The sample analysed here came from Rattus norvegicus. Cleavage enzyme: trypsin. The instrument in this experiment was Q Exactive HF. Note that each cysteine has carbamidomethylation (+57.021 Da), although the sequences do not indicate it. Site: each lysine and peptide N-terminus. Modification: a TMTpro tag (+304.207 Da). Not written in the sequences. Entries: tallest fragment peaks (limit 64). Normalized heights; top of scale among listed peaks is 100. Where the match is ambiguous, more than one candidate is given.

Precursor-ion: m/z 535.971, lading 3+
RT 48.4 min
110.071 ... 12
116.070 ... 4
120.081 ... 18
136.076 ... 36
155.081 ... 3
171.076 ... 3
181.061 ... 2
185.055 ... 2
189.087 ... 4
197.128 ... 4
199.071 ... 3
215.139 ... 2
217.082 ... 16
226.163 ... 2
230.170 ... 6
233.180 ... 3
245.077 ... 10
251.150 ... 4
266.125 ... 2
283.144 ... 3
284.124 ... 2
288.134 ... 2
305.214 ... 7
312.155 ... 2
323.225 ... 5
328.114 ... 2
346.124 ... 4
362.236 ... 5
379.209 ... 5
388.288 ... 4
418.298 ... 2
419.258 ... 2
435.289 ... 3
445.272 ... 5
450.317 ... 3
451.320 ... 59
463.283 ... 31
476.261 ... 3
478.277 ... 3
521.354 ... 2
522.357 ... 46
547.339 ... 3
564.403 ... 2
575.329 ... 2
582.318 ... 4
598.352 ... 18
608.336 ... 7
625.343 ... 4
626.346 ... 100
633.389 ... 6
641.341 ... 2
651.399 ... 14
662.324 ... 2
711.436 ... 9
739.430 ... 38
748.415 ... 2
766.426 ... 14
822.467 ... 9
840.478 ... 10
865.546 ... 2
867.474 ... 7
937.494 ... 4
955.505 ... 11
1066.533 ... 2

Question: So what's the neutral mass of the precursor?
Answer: The value is 1604.891 Da, the product of (m/z − 1.00728) and 3.

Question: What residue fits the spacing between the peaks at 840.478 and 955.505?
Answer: It works out to 115.027, which fits asparagine (N) with deamidation (residue mass 115.027).

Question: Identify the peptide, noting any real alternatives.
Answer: GTYLTN[Deamidated]EAK (confidence 99%)

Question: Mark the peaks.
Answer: Imm-Y at 136.076 | int TN[Deamidated]-CO at 189.087 | int LT-H2O at 197.128 | int TN[Deamidated]-H2O at 199.071 | int LT at 215.139 | int TN[Deamidated] at 217.082 | y1 2+ at 226.163 | int N[Deamidated]E at 245.077 | intact tag at 305.214 | int TN[Deamidated]E-H2O at 328.114 | int TN[Deamidated]E at 346.124 | b1 at 362.236 | a2 at 435.289 | b2-H2O at 445.272 | y1 at 451.320 | b2 at 463.283 | y2 at 522.357 | a3 at 598.352 | b3-H2O at 608.336 | b3 at 626.346 | y3-H2O at 633.389 | y3 at 651.399 | a4 at 711.436 | b4 at 739.430 | y4-H2O at 748.415 | y4 at 766.426 | b5-H2O at 822.467 | b5 at 840.478 | y5 at 867.474 | b6-H2O at 937.494 | b6 at 955.505 | b7-H2O at 1066.533

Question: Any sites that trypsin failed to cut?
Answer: There are none.

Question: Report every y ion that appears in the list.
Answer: y1, y2, y3, y4 and y5.